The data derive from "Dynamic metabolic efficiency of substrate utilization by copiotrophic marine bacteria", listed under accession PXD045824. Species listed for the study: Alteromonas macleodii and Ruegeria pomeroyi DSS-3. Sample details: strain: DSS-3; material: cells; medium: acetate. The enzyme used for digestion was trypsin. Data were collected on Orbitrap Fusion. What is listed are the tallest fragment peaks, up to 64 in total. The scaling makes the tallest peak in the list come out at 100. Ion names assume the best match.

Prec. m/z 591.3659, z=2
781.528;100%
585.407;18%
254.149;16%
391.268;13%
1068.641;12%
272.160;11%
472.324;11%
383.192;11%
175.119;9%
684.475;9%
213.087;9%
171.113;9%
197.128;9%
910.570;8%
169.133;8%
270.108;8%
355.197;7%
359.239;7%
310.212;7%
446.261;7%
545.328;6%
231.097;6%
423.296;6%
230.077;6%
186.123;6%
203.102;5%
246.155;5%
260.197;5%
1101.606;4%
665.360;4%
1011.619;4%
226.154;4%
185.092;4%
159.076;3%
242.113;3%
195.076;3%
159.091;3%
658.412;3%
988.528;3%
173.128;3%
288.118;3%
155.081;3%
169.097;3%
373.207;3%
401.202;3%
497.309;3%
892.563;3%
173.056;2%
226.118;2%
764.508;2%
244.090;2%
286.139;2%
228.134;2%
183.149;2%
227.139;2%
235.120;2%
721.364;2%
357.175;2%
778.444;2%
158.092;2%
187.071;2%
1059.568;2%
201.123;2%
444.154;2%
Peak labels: y1 (175.119), y2 (246.155), y3 (359.239), y4 (472.324), y5 (585.407), y6 (684.475), y7 (781.528), y7++ (391.268), y8 (910.570), y9 (1011.619), y10 (1068.641), b2 (171.113), b3 (272.160), b4 (401.202), y1-NH3 (158.092), y7-NH3 (764.508), y8-H2O (892.563), y9-H2O++ (497.309), b3-H2O (254.149), b4-H2O (383.192), a4 (373.207), internal-GT (159.076), internal-PV-CO (169.133), internal-PV (197.128), internal-TE-CO (203.102), internal-TE-H2O (213.087), internal-TE (231.097), internal-GTE-H2O (270.108), internal-GTE (288.118), internal-PVL (310.212), internal-PVLL (423.296)
Candidates, best first: {"LGTEPVLLIAR": "near certain"}
Precursor error: -0.6 ppm; Matched intensity: 75%; Cleavages seen: 10 of 10; Precursor neutral mass: 1180.717 Da